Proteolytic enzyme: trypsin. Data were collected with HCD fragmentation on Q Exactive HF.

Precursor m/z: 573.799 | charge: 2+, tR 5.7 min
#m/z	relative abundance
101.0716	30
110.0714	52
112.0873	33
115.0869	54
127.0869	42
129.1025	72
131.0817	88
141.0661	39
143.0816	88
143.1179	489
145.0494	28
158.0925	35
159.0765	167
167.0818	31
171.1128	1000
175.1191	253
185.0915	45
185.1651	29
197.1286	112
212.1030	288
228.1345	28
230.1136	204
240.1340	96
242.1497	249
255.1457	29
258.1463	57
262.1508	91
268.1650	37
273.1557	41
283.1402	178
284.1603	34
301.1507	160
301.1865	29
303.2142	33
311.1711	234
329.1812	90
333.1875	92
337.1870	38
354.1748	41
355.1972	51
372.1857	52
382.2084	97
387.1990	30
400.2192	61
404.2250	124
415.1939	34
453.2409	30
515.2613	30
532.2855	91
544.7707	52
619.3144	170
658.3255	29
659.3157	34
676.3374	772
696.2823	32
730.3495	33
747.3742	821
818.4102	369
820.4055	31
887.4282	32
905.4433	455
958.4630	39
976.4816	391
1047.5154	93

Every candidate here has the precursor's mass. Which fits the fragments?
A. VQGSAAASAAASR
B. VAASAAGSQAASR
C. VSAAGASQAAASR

Choice B (VAASAAGSQAASR). Counting the matched b and y ions gives 7 for A, 16 for B and 8 for C.

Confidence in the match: firm, 99%
Explained peaks: [(101.07, "imm(Q)"), (112.09, "imm(R-NH3)"), (115.09, "int(AA-CO)"), (131.08, "int(AS-CO)"), (141.07, "int(AS-H2O)"), (143.08, "int(AA)"), (143.12, "a2+"), (158.09, "y1-NH3+"), (159.08, "int(AS)"), (171.11, "b2+"), (175.12, "y1+"), (212.10, "int(AAS-H2O)"), (230.11, "int(AAS)"), (242.15, "b3+"), (262.15, "y2+"), (301.15, "int(AASA)"), (301.19, "a4+"), (311.17, "b4-H2O+"), (329.18, "b4+"), (333.19, "y3+"), (382.21, "b5-H2O+"), (387.20, "y4-NH3+"), (400.22, "b5+"), (404.23, "y4+"), (453.24, "b6-H2O+"), (515.26, "y5-NH3+"), (532.29, "y5+"), (619.31, "y6+"), (658.33, "y7-H2O+"), (659.32, "y7-NH3+"), (676.34, "y7+"), (730.35, "y8-NH3+"), (747.37, "y8+"), (818.41, "y9+"), (887.43, "y10-H2O+"), (905.44, "y10+"), (958.46, "y11-H2O+"), (976.48, "y11+"), (1047.52, "y12+")]